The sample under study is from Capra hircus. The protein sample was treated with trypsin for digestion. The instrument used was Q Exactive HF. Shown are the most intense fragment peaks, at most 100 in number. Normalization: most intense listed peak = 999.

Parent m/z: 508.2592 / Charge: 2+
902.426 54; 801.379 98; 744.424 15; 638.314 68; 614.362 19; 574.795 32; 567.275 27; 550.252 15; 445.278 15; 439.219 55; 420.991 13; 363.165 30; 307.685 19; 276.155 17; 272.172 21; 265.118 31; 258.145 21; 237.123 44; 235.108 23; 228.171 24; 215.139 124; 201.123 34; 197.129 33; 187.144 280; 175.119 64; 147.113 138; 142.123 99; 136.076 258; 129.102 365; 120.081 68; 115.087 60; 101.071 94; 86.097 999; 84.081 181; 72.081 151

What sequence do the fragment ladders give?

Precursor m/z = 508.2592, charge = 2+, neutral mass = 1014.504 Da.

Start at 19.018 (water plus a proton) and follow the y series from the C-terminus:
y1 147.113: +128.095 = K
y2 276.155: +129.042 = E
y3 439.219: +163.064 = Y
y4 567.275: +128.056 = Q
y5 638.314: +71.039 = A
y6 801.379: +163.065 = Y
y7 902.426: +101.047 = T
From the final y ion to the whole peptide (MH+): 113.09 = L/I

The matched peptide reads ITYAQYEK and has a calculated mass of 1014.502 Da. The mass differences alone cannot distinguish L from I.

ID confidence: 0.99
Ions assigned: imm. K-NH3 84.081, imm. L/I 86.097, imm. Q 101.071, y1-H2O+ 129.102, imm. Y 136.076, y1+ 147.113, a2+ 187.144, b2-H2O+ 197.129, b2+ 215.139, internal YA 235.108, internal TY-CO 237.123, y2-H2O+ 258.145, internal TY 265.118, y2+ 276.155, internal YAQ 363.165, y3+ 439.219, y4-NH3+ 550.252, y4+ 567.275, y5+ 638.314, y6+ 801.379, y7+ 902.426